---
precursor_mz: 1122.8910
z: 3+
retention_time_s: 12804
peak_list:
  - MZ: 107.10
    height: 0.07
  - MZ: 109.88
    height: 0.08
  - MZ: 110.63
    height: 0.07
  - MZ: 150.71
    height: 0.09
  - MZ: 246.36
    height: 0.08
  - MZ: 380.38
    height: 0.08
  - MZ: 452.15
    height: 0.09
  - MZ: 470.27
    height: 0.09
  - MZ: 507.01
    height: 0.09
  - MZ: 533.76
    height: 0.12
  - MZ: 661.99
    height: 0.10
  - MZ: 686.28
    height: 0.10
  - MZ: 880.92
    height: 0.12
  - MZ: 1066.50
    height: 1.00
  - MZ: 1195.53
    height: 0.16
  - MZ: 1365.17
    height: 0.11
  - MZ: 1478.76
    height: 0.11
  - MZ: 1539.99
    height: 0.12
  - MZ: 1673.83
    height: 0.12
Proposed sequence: no peptide assigned

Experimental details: The biological material was derived from Homo sapiens. Sample details: material: tumor tissue; clinical group: adamantinomatous craniopharyngioma. The digesting enzyme was trypsin. Instrument: Q Exactive Plus, HCD.